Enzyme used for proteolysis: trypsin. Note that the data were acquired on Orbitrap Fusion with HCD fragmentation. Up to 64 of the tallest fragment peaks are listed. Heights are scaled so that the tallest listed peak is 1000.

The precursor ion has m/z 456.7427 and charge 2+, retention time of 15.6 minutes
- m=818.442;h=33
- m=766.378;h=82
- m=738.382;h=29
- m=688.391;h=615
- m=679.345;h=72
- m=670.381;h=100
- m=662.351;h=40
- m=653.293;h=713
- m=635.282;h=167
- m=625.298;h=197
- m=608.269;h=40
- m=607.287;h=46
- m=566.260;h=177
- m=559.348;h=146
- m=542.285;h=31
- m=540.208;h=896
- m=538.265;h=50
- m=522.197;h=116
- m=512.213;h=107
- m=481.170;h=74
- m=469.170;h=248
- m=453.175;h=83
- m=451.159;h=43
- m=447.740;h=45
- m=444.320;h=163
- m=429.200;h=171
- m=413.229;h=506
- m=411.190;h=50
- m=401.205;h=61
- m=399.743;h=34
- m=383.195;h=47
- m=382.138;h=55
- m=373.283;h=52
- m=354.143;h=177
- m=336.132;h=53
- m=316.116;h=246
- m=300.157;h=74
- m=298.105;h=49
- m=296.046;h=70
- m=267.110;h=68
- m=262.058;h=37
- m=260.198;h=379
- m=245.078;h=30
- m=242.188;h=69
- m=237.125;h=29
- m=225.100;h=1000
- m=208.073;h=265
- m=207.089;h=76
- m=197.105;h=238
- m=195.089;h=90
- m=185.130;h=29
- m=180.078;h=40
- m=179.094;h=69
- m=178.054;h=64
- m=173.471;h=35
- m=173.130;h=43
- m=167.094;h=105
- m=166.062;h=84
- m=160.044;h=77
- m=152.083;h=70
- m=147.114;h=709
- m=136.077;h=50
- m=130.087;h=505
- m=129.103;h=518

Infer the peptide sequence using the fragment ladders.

Precursor (2+) at m/z 456.7427: neutral mass 911.471 Da.

y series, read from the C-terminus, starting from water plus a proton (19.018):
y1 147.114: +128.096 = K
y2 260.198: +113.084 = L/I
y3 373.283: +113.085 = L/I
y4 444.320: +71.037 = A
y5 559.348: +115.028 = D
y6 688.391: +129.043 = E
From the last y ion up to MH+: 224.09 = a gap that fits H + S (order open)

b series | from N-terminus | start H+ (1.007):
b2 225.100: +224.093 = a gap that fits H + S (order open)
b3 354.143: +129.043 = E
b4 469.170: +115.027 = D
b5 540.208: +71.038 = A
b6 653.293: +113.085 = L/I
b7 766.378: +113.085 = L/I
From the last b ion to the whole peptide (MH+ - H2O): 128.09 = K

These steps get as far as [224.093]EDALLK, leaving the gaps open. Read L as L or I.

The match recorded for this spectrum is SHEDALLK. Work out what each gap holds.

Gap 224.093 -> SH (224.091)
Peptide mass: 911.471 Da (calculated).

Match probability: 99%
Fragment assignments: y1-18 (129.103), y1-17 (130.087), y1 (147.114), AL internal (185.130), a2 (197.105), b2-18 (207.089), b2 (225.100), y2-18 (242.188), ED internal (245.078), y2 (260.198), HE internal (267.110), EDA-18 internal (298.105), DAL internal (300.157), EDA internal (316.116), b3-18 (336.132), b3 (354.143), y3 (373.283), HED internal (382.138), y7^2+ (413.229), EDAL internal (429.200), y4 (444.320), precursor-18^2+ (447.740), b4-18 (451.159), HEDA internal (453.175), b4 (469.170), a5 (512.213), b5-18 (522.197), b5 (540.208), y5 (559.348), a6 (625.298), b6-18 (635.282), b6 (653.293), y6-18 (670.381), y6 (688.391), a7 (738.382), b7 (766.378)